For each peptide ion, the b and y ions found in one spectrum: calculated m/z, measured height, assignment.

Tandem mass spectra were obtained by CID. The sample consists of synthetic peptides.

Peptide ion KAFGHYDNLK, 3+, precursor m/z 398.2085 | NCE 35
(147.113,5) [y1]|(174.108,1) [b3(2+)]|(200.139,1) [b2]|(245.137,1) [y4(2+)]|(260.197,1) [y2]|(271.148,14) [b5(2+)]|
(326.669,8) [y5(2+)]|(347.208,1) [b3]|(352.679,3) [b6(2+)]|(374.240,8) [y3]|(404.229,2) [b4]|(410.193,2) [b7(2+)]|
(423.709,5) [y7(2+)]|(467.214,4) [b8(2+)]|(489.267,9) [y4]|(497.243,23) [y8(2+)]|(523.756,9) [b9(2+)]|(532.762,100) [y9(2+)]|
(541.288,4) [b5]|(652.330,21) [y5]|(789.389,1) [y6]|(846.410,2) [y7]|(933.421,1) [b8]

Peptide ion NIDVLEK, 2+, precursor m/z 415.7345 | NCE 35
(147.113,2) [y1]|(228.134,28) [b2]|(276.155,2) [y2]|(302.171,1) [y5(2+)]|(343.161,1) [b3]|(358.713,3) [y6(2+)]|
(389.239,3) [y3]|(442.230,1) [b4]|(488.308,3) [y4]|(555.314,1) [b5]|(603.335,100) [y5]|(684.356,1) [b6]|
(716.419,2) [y6]

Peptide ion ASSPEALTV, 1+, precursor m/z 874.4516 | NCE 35
(332.218,1) [y3]|(343.161,1) [b4]|(403.255,1) [y4]|(472.204,8) [b5]|(532.298,4) [y5]|(543.241,19) [b6]|
(629.350,82) [y6]|(656.325,100) [b7]|(716.383,31) [y7]|(757.373,69) [b8]|(803.415,1) [y8]

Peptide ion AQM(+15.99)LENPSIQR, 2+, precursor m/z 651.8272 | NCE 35
(200.103,7) [b2]|(300.677,1) [y5(2+)]|(303.178,26) [y2]|(347.138,15) [b3]|(416.262,9) [y3]|(422.220,3) [y7(2+)]|
(460.222,14) [b4]|(503.294,6) [y4]|(552.279,54) [y9(2+)]|(589.265,37) [b5]|(600.346,100) [y5]|(616.309,7) [y10(2+)]|
(703.308,45) [b6]|(714.389,73) [y6]|(800.361,4) [b7]|(843.432,42) [y7]|(887.393,7) [b8]|(956.516,35) [y8]|
(1000.477,23) [b9]|(1103.551,35) [y9]|(1128.535,11) [b10]

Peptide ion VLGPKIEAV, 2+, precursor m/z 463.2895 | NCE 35
(189.123,9) [y2]|(213.160,32) [b2]|(248.168,1) [b5(2+)]|(270.181,5) [b3]|(304.710,1) [b6(2+)]|(318.166,1) [y3]|
(328.703,1) [y6(2+)]|(357.213,4) [y7(2+)]|(367.234,1) [b4]|(369.231,1) [b7(2+)]|(404.750,23) [b8(2+)]|(413.755,9) [y8(2+)]|
(431.250,2) [y4]|(495.329,1) [b5]|(559.345,1) [y5]|(608.413,4) [b6]|(656.398,8) [y6]|(713.419,100) [y7]|
(737.456,21) [b7]|(808.493,54) [b8]|(826.503,3) [y8]

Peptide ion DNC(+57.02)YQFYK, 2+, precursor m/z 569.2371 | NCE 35
(230.077,22) [b2]|(293.155,2) [y4(2+)]|(310.176,41) [y2]|(390.108,35) [b3]|(454.702,45) [y6(2+)]|(457.245,78) [y3]|
(511.724,43) [y7(2+)]|(553.171,37) [b4]|(585.303,53) [y4]|(681.230,25) [b5]|(748.366,100) [y5]|(828.298,19) [b6]|
(908.397,88) [y6]|(991.361,34) [b7]|(1022.440,1) [y7]

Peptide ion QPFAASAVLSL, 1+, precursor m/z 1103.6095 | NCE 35
(373.187,2) [b3]|(444.224,1) [b4]|(502.324,1) [y5]|(515.261,2) [b5]|(589.356,2) [y6]|(602.293,2) [b6]|
(660.393,4) [y7]|(673.330,21) [b7]|(731.430,2) [y8]|(772.399,60) [b8]|(878.498,7) [y9]|(885.483,100) [b9]|
(972.515,75) [b10]|(975.551,5) [y10]

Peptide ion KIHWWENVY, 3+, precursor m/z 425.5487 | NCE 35
(121.597,1) [b2(2+)]|(182.081,23) [y1]|(190.126,1) [b3(2+)]|(242.186,1) [b2]|(281.150,1) [y2]|(283.166,1) [b4(2+)]|
(376.206,1) [b5(2+)]|(379.245,1) [b3]|(395.193,1) [y3]|(440.727,1) [b6(2+)]|(497.748,5) [b7(2+)]|(524.235,1) [y4]|
(547.283,100) [b8(2+)]|(565.325,1) [b4]|(710.314,1) [y5]|(751.404,1) [b5]|(880.446,1) [b6]|(896.394,1) [y6]|
(994.489,1) [b7]|(1093.558,1) [b8]

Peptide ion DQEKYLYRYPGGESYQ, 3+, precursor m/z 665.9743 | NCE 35
(244.093,1) [b2]|(251.119,1) [b4(2+)]|(310.140,3) [y2]|(373.135,1) [b3]|(389.193,1) [b6(2+)]|(397.172,2) [y3]|
(470.724,1) [b7(2+)]|(501.230,1) [b4]|(526.214,1) [y4]|(528.741,1) [y9(2+)]|(548.775,8) [b8(2+)]|(583.236,2) [y5]|
(610.273,2) [y10(2+)]|(630.306,12) [b9(2+)]|(640.257,1) [y6]|(664.294,1) [b5]|(678.833,2) [b10(2+)]|(707.344,2) [b11(2+)]|
(735.854,4) [b12(2+)]|(737.310,7) [y7]|(748.346,1) [y12(2+)]|(777.378,2) [b6]|(800.376,38) [b13(2+)]|(812.394,1) [y13(2+)]|
(843.892,31) [b14(2+)]|(876.915,4) [y14(2+)]|(900.373,4) [y8]|(925.423,100) [b15(2+)]|(940.441,1) [b7]|(940.944,1) [y15(2+)]|
(1056.474,1) [y9]|(1096.542,1) [b8]|(1219.538,1) [y10]|(1259.605,1) [b9]|(1356.658,1) [b10]

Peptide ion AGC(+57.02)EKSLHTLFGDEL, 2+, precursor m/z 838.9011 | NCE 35
(261.145,1) [y2]|(289.096,3) [b3]|(376.171,1) [y3]|(418.139,4) [b4]|(433.193,4) [y4]|(442.208,1) [b8(2+)]|
(466.230,1) [y8(2+)]|(492.732,5) [b9(2+)]|(546.234,4) [b5]|(549.274,9) [b10(2+)]|(566.288,2) [y10(2+)]|(580.261,21) [y5]|
(622.808,16) [b11(2+)]|(630.335,2) [y11(2+)]|(633.266,10) [b6]|(651.319,13) [b12(2+)]|(693.345,11) [y6]|(694.856,5) [y12(2+)]|
(708.832,52) [b13(2+)]|(746.350,22) [b7]|(773.354,100) [b14(2+)]|(774.872,21) [y13(2+)]|(794.393,21) [y7]|(803.383,12) [y14(2+)]|
(883.409,28) [b8]|(931.452,18) [y8]|(984.457,13) [b9]|(1044.536,6) [y9]|(1097.541,32) [b10]|(1131.568,7) [y10]|
(1244.609,18) [b11]|(1259.663,4) [y11]|(1301.631,2) [b12]|(1388.706,5) [y12]|(1416.658,4) [b13]|(1545.700,1) [b14]|
(1548.736,1) [y13]

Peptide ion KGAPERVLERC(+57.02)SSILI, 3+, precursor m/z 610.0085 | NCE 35
(186.124,1) [b2]|(242.132,1) [b5(2+)]|(245.186,4) [y2]|(257.161,1) [b3]|(320.182,1) [b6(2+)]|(354.214,1) [b4]|
(358.270,1) [y3]|(369.716,1) [b7(2+)]|(426.259,1) [b8(2+)]|(445.302,1) [y4]|(483.256,1) [b5]|(489.258,1) [y8(2+)]|
(490.780,2) [b9(2+)]|(532.334,1) [y5]|(545.800,1) [y9(2+)]|(595.334,1) [y10(2+)]|(639.357,1) [b6]|(648.846,1) [b11(2+)]|
(673.385,2) [y11(2+)]|(692.362,1) [b12(2+)]|(692.365,1) [y6]|(735.878,3) [b13(2+)]|(737.906,1) [y12(2+)]|(786.432,13) [y13(2+)]|
(792.420,49) [b14(2+)]|(821.951,7) [y14(2+)]|(848.962,64) [b15(2+)]|(850.462,100) [y15(2+)]|(851.510,14) [b8]|(977.508,1) [y8]|
(980.552,1) [b9]|(1090.593,1) [y9]|(1136.653,1) [b10]|(1189.661,1) [y10]|(1383.716,1) [b12]

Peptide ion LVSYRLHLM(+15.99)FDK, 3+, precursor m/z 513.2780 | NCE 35
(147.113,1) [y1]|(205.108,1) [y3(2+)]|(213.160,6) [b2]|(262.140,1) [y2]|(278.625,1) [y4(2+)]|(300.192,1) [b3]|
(310.182,1) [b5(2+)]|(335.167,1) [y5(2+)]|(366.724,1) [b6(2+)]|(403.697,1) [y6(2+)]|(409.208,1) [y3]|(435.253,3) [b7(2+)]|
(460.239,1) [y7(2+)]|(538.289,1) [y8(2+)]|(556.244,1) [y4]|(565.313,1) [b9(2+)]|(619.356,1) [b5]|(619.821,3) [y9(2+)]|
(638.847,2) [b10(2+)]|(663.337,100) [y10(2+)]|(669.328,3) [y5]|(696.361,12) [b11(2+)]|(712.871,11) [y11(2+)]|(732.440,1) [b6]|
(806.387,1) [y6]|(869.499,1) [b7]|(919.471,1) [y7]|(982.583,1) [b8]|(1075.572,1) [y8]

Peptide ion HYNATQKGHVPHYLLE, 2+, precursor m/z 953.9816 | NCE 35
(301.130,7) [b2]|(374.229,1) [y3]|(415.172,2) [b3]|(486.210,3) [b4]|(504.269,1) [y8(2+)]|(537.292,4) [y4]|
(568.783,1) [b10(2+)]|(587.257,2) [b5]|(617.310,1) [b11(2+)]|(674.351,6) [y5]|(685.839,5) [b12(2+)]|(711.380,1) [y12(2+)]|
(715.316,8) [b6]|(767.371,14) [b13(2+)]|(771.404,78) [y6]|(803.920,4) [y14(2+)]|(823.913,52) [b14(2+)]|(843.411,13) [b7]|
(870.472,10) [y7]|(880.455,90) [b15(2+)]|(885.452,13) [y15(2+)]|(900.432,3) [b8]|(1007.531,4) [y8]|(1037.491,13) [b9]|
(1064.552,13) [y9]|(1136.560,100) [b10]|(1192.647,6) [y10]|(1233.612,4) [b11]|(1320.706,1) [y11]|(1370.671,4) [b12]|
(1421.754,4) [y12]|(1492.791,3) [y13]|(1533.735,1) [b13]|(1606.834,7) [y14]|(1646.819,1) [b14]|(1769.897,1) [y15]

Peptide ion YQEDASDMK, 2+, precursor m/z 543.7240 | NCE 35
(276.128,3) [y5(2+)]|(278.153,15) [y2]|(292.129,31) [b2]|(393.180,3) [y3]|(398.163,2) [y7(2+)]|(421.172,12) [b3]|
(462.192,9) [y8(2+)]|(480.212,9) [y4]|(551.249,7) [y5]|(607.236,2) [b5]|(666.276,17) [y6]|(694.268,2) [b6]|
(795.319,100) [y7]|(809.295,17) [b7]|(923.378,5) [y8]|(940.335,9) [b8]